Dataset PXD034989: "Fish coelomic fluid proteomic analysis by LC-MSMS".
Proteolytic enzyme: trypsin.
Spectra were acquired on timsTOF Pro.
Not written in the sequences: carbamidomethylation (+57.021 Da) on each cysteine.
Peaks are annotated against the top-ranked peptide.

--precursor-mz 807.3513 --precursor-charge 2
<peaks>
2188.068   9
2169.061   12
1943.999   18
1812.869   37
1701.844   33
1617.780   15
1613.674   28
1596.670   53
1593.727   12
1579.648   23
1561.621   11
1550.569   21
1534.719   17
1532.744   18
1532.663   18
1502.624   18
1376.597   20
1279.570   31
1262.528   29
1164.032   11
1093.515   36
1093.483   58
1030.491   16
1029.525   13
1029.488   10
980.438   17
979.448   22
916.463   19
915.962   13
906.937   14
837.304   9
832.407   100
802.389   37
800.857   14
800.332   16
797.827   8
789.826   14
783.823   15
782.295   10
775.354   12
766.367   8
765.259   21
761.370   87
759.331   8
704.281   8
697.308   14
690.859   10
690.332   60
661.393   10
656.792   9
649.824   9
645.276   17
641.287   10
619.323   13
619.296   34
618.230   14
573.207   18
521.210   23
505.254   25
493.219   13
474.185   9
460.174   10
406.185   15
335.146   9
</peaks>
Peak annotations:
ion	m/z
y2	335.146
y3	406.185
y4	505.254
y5	619.296
y6	690.332
y7	761.370
y8	832.407
y9	979.448
y10	1093.483
y12^2+	697.308
b4	521.210
b6	782.295
y10-CH4SO	1029.488
b5-NH3	618.230
b6-NH3	765.259
b12-NH3	1262.528
a4	493.219
prec-CH4SO^2+	775.354
Top candidate: GYNWNM[Oxidation]AAANVACR
P(correct): 0.99
Modified residues: oxidation on M6 | Formula: C67H100N22O21S2 | Calculated monoisotopic mass: 1612.6875 Da | Mass error: +0.4 ppm | Bond coverage: 10 of 13 | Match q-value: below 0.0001 | Protein: trypsin (CFI, A0A673W3Y2) | Residues: 214-227 | Order not shown by the fragments: G1-Y2, N3-W4, C13-R14